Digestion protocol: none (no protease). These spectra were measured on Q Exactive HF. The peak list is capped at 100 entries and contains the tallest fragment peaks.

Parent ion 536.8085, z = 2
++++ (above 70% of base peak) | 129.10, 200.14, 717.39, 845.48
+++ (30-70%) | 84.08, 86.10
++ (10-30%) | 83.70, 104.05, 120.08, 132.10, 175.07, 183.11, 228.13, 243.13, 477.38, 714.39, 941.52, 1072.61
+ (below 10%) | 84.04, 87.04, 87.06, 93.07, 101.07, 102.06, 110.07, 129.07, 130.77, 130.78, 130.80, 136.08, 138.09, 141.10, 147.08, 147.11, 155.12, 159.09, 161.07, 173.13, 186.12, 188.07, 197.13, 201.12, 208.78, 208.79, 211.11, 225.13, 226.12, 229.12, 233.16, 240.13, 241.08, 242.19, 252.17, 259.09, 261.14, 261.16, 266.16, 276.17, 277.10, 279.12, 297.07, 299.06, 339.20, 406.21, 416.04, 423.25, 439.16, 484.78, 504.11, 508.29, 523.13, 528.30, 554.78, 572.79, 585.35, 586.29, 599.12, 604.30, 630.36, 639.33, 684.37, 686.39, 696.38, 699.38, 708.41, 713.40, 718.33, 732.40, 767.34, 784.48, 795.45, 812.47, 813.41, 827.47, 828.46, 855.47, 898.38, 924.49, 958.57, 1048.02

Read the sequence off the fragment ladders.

The uncharged mass of the precursor at m/z 536.8085 (2+) is 1071.602 Da.

Start at 19.018 (water plus a proton) and follow the y series from the C-terminus:
y1 132.10: +113.08 = L/I
y2 261.14: +129.04 = E
y 630.36: +369.22 = a gap (residues unknown)
y 717.39: +87.03 = S
y 845.48: +128.09 = K
y 958.57: +113.09 = L/I
The whole peptide (MH+) lies 114.04 above the last y ion, matching N

Stepping through the b ions from the N-terminus, beginning from a proton (1.007):
b2 228.13: +227.12 = a mass that would fit A + R, or L/I + N, or Q + V
b 713.40: +485.27 = a gap (residues unknown)
b 812.47: +99.07 = V
b 941.52: +129.05 = E
Taking water and the last b ion from MH+ leaves 113.08 = L/I

Joining the ladders at b 713.40 and y 630.36: 270.14 = a mass that would fit N + R

These singly charged ions give only part of the sequence: NLKS(270.14 Da)VEL. Each L may be isoleucine.

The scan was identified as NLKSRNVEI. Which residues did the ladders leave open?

RN weighs 270.144, for the gap of 270.14.
Peptide mass: 1071.604 Da (calculated).

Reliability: 99%
Peak labels:
Imm-E-H2O 84.04
Imm-K-NH3 84.08
Imm-L/I 86.10
a1+ 87.06
Imm-E 102.06
y1+ 132.10
a2+ 200.14
VE-CO internal 201.12
b2-NH3+ 211.11
b2+ 228.13
VE internal 229.12
LK internal 242.19
y2-H2O+ 243.13
y2+ 261.14
b3-NH3+ 339.20
y7++ 423.25
parent-NH3++ 528.30
y5+ 630.36
b6-NH3+ 696.38
y6-H2O+ 699.38
b6+ 713.40
y6+ 717.39
a7+ 784.48
b7-NH3+ 795.45
b7+ 812.47
y7-H2O+ 827.47
y7-NH3+ 828.46
y7+ 845.48
b8-NH3+ 924.49
b8+ 941.52
y8+ 958.57
parent+ 1072.61